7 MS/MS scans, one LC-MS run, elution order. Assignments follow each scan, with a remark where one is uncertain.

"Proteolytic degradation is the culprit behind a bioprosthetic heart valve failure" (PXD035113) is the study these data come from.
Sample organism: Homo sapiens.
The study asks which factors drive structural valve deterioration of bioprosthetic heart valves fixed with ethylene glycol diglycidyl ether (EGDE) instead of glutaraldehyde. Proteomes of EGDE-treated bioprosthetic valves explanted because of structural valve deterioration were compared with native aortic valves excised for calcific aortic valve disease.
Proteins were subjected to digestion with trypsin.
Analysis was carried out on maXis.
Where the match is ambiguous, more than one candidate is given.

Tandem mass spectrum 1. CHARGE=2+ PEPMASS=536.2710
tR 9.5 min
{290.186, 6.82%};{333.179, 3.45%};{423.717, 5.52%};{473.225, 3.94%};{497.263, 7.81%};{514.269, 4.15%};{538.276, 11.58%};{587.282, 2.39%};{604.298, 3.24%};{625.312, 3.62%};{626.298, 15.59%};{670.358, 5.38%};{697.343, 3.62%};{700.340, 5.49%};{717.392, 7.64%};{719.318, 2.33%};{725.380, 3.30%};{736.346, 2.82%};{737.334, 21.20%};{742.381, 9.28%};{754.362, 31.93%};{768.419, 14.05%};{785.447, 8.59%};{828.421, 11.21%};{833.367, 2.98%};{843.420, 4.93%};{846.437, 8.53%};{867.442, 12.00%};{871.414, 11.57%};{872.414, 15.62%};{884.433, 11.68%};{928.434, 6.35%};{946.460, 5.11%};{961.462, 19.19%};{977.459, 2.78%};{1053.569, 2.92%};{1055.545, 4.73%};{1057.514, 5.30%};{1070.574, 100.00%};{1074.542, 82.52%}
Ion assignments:
m/z 497.26: y4
m/z 626.30: y5
m/z 754.36: y6
m/z 867.44: y7
m/z 736.35: y6-H2O
m/z 737.33: y6-NH3
m/z 290.19: a2
Suggested sequence: [Carbamidomethyl]-FLQEQGHR - 85%; another sequence or form - 15%
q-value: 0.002
Protein match: Complement component C8 gamma chain (C8G, P07360)
Stretches of unproven order: Q5-R8

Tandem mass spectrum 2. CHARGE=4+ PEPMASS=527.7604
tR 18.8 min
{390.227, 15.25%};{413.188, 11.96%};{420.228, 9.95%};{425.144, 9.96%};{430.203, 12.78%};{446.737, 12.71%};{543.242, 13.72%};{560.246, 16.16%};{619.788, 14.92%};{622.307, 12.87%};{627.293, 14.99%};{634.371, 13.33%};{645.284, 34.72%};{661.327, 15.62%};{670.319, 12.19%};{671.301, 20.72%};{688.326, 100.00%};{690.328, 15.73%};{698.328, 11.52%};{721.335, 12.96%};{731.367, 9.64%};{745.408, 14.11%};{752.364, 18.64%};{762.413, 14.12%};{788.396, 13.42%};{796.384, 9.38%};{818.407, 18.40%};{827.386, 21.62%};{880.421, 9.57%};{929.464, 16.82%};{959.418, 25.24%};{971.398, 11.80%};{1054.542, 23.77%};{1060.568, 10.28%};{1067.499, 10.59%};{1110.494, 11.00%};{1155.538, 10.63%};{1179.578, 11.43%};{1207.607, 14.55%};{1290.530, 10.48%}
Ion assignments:
m/z 688.33: y7
m/z 430.20: b3
m/z 690.33: b5
m/z 818.41: b6
m/z 1207.61: b10
m/z 661.33: b11²⁺
m/z 670.32: y7-H2O
m/z 671.30: y7-NH3
m/z 413.19: b3-NH3
m/z 929.46: b7-NH3
m/z 788.40: b14-NH3²⁺
m/z 420.23: internal YKQ
Suggested sequence: KWDPYKQGFGNVATNT[Dehydrated]DGK - 15%; KWDPYKQGFGNVAT[Dehydrated]NTDGK - 15%; KWDPYKQGFGNVATNTD[Dehydrated]GK - 10%; another sequence or form - 60%
The doubt is over which residue is modified.

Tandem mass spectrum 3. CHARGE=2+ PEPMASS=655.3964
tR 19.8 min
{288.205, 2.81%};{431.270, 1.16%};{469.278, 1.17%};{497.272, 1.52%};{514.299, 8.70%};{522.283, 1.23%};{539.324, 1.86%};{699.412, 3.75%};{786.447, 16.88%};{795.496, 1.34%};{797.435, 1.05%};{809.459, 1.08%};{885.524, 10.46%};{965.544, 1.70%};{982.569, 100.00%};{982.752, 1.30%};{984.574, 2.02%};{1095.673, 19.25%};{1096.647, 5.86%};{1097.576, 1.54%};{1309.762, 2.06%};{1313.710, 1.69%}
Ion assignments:
m/z 288.21: y2
m/z 514.30: y4
m/z 699.41: y5
m/z 786.45: y6
m/z 885.52: y7
m/z 982.57: y8
m/z 1095.67: y9
m/z 497.27: y4-NH3
m/z 965.54: y8-NH3
m/z 539.32: y9-H2O²⁺
m/z 469.28: internal PVSK[Carbamidomethyl]
Suggested sequence: TLLPVSK[Carbamidomethyl]PEIR - 75%; another sequence or form - 25%

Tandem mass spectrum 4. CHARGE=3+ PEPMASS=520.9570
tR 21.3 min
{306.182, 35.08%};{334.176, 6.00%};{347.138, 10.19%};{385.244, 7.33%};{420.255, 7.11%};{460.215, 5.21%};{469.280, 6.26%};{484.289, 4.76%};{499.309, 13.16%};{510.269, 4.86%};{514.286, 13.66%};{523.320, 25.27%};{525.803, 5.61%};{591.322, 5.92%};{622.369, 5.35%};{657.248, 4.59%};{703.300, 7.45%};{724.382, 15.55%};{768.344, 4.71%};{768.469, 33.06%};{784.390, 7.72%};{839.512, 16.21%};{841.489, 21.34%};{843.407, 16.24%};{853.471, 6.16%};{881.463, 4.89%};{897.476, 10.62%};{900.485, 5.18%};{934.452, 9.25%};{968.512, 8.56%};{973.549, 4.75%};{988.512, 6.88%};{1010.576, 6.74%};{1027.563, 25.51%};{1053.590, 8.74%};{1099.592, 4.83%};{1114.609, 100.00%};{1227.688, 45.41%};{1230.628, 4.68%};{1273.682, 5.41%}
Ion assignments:
m/z 768.47: y7
m/z 839.51: y8
m/z 420.26: y8²⁺
m/z 1027.56: y10
m/z 514.29: y10²⁺
m/z 1114.61: y11
m/z 1227.69: y12
m/z 334.18: b2
m/z 591.32: b5
m/z 1230.63: b11
m/z 306.18: a2
m/z 347.14: internal SGMA
m/z 622.37: internal PRPSLA
Suggested sequence: [Carbamidomethyl]-IYISGMAPRPSLAK - 35%; another sequence or form - 65%

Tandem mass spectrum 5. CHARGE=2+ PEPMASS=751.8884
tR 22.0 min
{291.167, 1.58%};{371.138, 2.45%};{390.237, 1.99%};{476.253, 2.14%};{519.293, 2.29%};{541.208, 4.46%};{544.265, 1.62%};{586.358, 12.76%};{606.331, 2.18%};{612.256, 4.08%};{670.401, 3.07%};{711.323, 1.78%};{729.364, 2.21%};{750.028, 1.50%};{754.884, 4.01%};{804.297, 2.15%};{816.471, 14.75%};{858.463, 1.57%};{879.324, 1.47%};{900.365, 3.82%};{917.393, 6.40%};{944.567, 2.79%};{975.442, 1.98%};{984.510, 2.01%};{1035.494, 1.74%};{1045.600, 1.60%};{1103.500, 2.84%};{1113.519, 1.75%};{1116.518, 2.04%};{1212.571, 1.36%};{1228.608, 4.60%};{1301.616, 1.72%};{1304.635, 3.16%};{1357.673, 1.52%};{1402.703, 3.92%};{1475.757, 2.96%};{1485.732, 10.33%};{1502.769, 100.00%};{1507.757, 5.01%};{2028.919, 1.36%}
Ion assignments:
m/z 519.29: y4
m/z 816.47: y7
m/z 944.57: y8
m/z 1045.60: y9
m/z 371.14: b3
m/z 1228.61: b11
m/z 541.21: b5-H2O
m/z 1502.77: precursor
Suggested sequence: C[Carbamidomethyl]VQ[Ammonia-loss]STKPSLMIQK - 40%; another sequence or form - 60%

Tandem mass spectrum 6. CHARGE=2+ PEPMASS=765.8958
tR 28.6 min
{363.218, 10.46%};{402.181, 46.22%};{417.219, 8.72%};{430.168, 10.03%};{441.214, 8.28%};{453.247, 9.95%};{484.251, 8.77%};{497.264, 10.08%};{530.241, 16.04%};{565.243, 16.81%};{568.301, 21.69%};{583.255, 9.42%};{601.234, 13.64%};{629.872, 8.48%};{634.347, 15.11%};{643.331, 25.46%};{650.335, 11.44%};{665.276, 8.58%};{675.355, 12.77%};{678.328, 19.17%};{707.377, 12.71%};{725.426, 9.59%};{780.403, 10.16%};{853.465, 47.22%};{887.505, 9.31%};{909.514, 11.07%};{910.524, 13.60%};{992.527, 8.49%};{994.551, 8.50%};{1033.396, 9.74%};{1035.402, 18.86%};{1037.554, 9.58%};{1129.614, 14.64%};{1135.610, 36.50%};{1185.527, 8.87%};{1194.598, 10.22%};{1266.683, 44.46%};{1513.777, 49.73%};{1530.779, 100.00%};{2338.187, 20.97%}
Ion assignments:
m/z 853.47: y7
m/z 1129.61: y9
m/z 1266.68: y10
m/z 402.18: b3
m/z 565.24: b4
m/z 678.33: b5
m/z 650.34: a5
Suggested sequence: TYHYLPFSLPHR - 70%; another sequence or form - 30%

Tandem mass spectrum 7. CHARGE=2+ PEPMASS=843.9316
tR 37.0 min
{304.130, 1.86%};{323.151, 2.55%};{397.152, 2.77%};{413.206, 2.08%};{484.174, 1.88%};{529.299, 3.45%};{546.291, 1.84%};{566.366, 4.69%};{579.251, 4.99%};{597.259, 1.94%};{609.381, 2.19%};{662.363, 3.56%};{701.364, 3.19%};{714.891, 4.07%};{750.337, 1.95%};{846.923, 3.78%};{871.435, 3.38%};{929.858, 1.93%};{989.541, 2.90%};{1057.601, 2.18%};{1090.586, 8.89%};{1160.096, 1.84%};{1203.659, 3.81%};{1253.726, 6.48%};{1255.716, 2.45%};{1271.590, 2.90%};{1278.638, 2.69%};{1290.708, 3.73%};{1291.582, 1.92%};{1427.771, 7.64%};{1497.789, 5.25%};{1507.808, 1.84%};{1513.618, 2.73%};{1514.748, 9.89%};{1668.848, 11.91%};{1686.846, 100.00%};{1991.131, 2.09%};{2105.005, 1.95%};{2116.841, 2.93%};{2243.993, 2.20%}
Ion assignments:
m/z 989.54: y8
m/z 1090.59: y9
m/z 1203.66: y10
m/z 1290.71: y11
m/z 1427.77: y12
m/z 397.15: b3
m/z 484.17: b4
m/z 597.26: b5
m/z 1497.79: y13-NH3
m/z 579.25: b5-H2O
m/z 1686.85: precursor
Suggested sequence: [Carbamidomethyl]-DSHSLTTNIMEILR - 20%; D[Carbamidomethyl]SHSLTTNIMEILR - 10%; DSH[Carbamidomethyl]SLTTNIMEILR - 5%; another sequence or form - 65%
The doubt is over which residue is modified.